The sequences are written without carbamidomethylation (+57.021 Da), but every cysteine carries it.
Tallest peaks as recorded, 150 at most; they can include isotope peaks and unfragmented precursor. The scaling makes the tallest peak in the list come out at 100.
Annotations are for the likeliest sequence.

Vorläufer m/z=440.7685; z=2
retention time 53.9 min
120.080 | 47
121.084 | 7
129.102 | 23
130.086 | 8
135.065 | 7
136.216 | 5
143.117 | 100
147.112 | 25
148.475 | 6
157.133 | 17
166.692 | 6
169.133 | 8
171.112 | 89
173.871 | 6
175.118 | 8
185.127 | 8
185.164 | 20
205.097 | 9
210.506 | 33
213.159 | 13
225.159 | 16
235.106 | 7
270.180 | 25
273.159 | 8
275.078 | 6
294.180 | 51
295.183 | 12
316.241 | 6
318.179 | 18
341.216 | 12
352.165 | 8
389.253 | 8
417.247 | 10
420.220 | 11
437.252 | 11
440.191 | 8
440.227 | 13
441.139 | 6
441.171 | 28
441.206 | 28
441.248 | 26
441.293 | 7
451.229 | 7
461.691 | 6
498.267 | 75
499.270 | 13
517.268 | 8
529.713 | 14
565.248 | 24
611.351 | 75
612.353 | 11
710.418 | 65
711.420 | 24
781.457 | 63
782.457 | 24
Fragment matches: 147.112 is y1, 294.180 is y2, 498.267 is y4, 611.351 is y5, 710.418 is y6, 781.457 is y7, 171.112 is b2, 270.180 is b3, 129.102 is y1-H2O, 130.086 is y1-NH3, 143.117 is a2, 185.164 is int(VI-CO), 205.097 is int(GF), 213.159 is int(VI), 318.179 is int(IGF), 341.216 is int(AVIG), 352.165 is int(GFF), 417.247 is int(VIGF), 120.080 is imm F, 121.084 is imm F+i, 295.183 is y2+i, 499.270 is y4+i, 612.353 is y5+i, 711.420 is y6+i, 782.457 is y7+i
Candidate peptides: {"VAVIGFFK": "very strong, 99%"}
Share of listed intensity explained: 70% | Cleavages seen: 6 of 7 | Protein: Protein disulfide-isomerase (LOC116295368, A0A6P8I2E5) | Location: 151-158 | Cleavage: one end was not made by the enzyme | Order not fixed by the main ion series: G5-F6

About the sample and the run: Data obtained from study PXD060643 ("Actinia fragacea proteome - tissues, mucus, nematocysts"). The sample under study is from Actinia fragacea. Sample details: extract: SDT buffer protein extract, trypsin digest. The proteins were cleaved with trypsin. Mass spectrometer used: Q Exactive HF.